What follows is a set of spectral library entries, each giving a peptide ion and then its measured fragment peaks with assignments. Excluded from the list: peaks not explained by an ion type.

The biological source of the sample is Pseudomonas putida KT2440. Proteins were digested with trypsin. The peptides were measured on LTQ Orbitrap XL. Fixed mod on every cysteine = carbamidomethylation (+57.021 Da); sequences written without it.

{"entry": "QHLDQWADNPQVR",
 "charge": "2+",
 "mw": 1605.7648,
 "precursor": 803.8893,
 "peaks": [[175.119,18,"y1"],[229.118,66,"LD internal"],[248.114,27,"b2-H2O"],[249.098,72,"b2-NH3"],[266.124,21,"b2"],[499.297,28,"y4"],[605.266,27,"b5-NH3"],[613.339,51,"y5"],[728.361,5,"y6"],[794.885,100,"p-H2O++"],[799.404,46,"y7"],[985.492,32,"y8"],[1113.547,22,"y9"],[1228.578,39,"y10"],[1341.658,44,"y11"]]}
Estimated confidence: 99%